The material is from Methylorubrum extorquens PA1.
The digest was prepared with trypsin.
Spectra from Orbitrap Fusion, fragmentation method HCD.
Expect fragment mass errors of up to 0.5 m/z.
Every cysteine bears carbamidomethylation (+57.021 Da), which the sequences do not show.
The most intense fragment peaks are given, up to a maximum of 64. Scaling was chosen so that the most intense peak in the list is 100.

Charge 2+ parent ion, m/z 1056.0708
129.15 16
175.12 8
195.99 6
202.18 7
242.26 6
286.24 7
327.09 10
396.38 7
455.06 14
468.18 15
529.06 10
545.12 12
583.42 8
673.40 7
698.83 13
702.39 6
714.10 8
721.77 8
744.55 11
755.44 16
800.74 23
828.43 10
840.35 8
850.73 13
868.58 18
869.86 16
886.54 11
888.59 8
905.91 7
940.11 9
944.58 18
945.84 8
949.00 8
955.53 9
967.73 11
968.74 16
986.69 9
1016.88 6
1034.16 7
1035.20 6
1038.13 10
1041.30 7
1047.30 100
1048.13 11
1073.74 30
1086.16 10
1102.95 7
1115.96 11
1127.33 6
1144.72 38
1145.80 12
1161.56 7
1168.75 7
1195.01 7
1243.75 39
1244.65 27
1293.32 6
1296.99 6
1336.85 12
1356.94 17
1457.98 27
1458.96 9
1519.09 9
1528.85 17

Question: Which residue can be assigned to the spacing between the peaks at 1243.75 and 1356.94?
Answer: The interval measures 113.19 and matches leucine or isoleucine (L/I), residue mass 113.08.

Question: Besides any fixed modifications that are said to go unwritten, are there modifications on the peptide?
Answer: No modifications to list.

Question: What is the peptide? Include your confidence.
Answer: KPEIDATLVAESIAQQLER
Est. probability: 0.99

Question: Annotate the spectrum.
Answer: y1 at 175.12 | y2-H2O at 286.24 | a3 at 327.09 | b4 at 468.18 | b5 at 583.42 | y5 at 673.40 | y6 at 744.55 | b7 at 755.44 | b8-H2O at 850.73 | b8 at 868.58 | y8 at 944.58 | b9 at 967.73 | prec-H2O²⁺ at 1047.30 | y9 at 1073.74 | y10 at 1144.72 | y10 iso1 at 1145.80 | y11 at 1243.75 | y11 iso1 at 1244.65 | y12 at 1356.94 | y13 at 1457.98 | y13 iso1 at 1458.96 | y14 at 1528.85

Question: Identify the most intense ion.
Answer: m/z 1047.30 is labelled prec-H2O²⁺, which refers to the whole peptide after loss of water.

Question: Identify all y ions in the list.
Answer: y1, y5, y6, y8, y9, y10, y11, y12, y13 and y14.

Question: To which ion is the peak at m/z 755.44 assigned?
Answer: mz=755.44; ion=b7; description=the first 7 residues (KPEIDAT), charge 1+